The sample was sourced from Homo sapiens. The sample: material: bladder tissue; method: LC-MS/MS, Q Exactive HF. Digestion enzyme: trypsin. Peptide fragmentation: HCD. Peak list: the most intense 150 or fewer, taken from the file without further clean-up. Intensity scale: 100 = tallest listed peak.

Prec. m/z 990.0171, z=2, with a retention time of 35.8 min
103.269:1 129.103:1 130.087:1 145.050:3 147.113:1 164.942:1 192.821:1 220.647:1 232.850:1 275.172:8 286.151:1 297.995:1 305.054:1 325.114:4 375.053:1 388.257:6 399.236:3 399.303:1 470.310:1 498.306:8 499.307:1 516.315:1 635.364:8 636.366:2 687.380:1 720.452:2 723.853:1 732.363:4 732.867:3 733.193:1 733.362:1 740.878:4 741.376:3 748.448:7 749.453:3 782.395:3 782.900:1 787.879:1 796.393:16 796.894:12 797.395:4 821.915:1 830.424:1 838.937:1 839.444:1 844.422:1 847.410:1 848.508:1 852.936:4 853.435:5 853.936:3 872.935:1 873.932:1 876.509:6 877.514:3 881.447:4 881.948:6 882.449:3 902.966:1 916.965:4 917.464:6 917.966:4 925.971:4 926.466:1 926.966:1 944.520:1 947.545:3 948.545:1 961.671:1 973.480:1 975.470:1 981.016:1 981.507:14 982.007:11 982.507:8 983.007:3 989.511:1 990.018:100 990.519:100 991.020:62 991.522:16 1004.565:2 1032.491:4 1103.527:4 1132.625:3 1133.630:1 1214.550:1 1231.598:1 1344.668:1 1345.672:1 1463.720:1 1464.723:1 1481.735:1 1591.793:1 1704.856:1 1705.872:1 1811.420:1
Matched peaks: 147.113 y1 +K, 275.172 y3 +GA, 388.257 y4 +I, 516.315 y5 +Q, 687.380 y7 +GN, 847.410 y8 +C(+57.02), 975.470 y9 +Q, 1032.491 y10 +G, 1103.527 y11 +A, 1231.598 y12 +Q, 1344.668 y13 +L, 1481.735 y14 +H, 286.151 b2 +RE, 399.236 b3 +I, 498.306 b4 +V, 635.364 b5 +H, 748.448 b6 +L, 876.509 b7 +Q, 947.545 b8 +A, 1004.565 b9 +G, 1132.625 b10 +Q, 1463.720 b13 +C(+57.02)GN, 732.363 b13 2+, 1591.793 b14 +Q, 796.393 b14 2+, 1704.856 b15 +I, 852.936 b15 2+, 881.447 b16 2+ +G, 916.965 b17 2+ +A, 129.103 y1-H2O, 130.087 y1-NH3, 1214.550 y12-NH3, 782.395 y15-NH3 2+, 838.937 y16-NH3 2+, 902.966 y17-H2O 2+, 723.853 b13-NH3 2+, 787.879 b14-NH3 2+, 844.422 b15-NH3 2+, 872.935 b16-NH3 2+, 470.310 a4, 720.452 a6, 848.508 a7, 981.016 parent-H2O 2+, 981.507 parent-NH3 2+, 990.018 parent 2+, 499.307 b4 13C, 636.366 b5 13C, 732.867 b13 2+ 13C, 733.362 b13 2+ 13C2, 749.453 b6 13C, 782.900 y15-NH3 2+ 13C, 796.894 b14 2+ 13C, 797.395 b14 2+ 13C2, 839.444 y16-NH3 2+ 13C, 853.435 b15 2+ 13C, 853.936 b15 2+ 13C2, 877.514 b7 13C, 881.948 b16 2+ 13C, 882.449 b16 2+ 13C2, 917.464 b17 2+ 13C, 917.966 b17 2+ 13C2, 948.545 b8 13C, 982.007 parent-NH3 2+ 13C, 982.507 parent-NH3 2+ 13C2, 983.007 parent-NH3 2+ 13C3, 990.519 parent 2+ 13C, 991.020 parent 2+ 13C2, 991.522 parent 2+ 13C3, 1133.630 b10 13C, 1345.672 y13 13C, 1464.723 b13 13C, 1705.872 b15 13C
Candidate: REIVHLQAGQC(+57.02)GNQIGAK
Confidence: low, 50%
Competing matches: REIVHIQAGQC(+57.02)GNQIGAK [low, 50%]
These differ only by I and L, which have the same mass.
Measured neutral mass: 1978.020 Da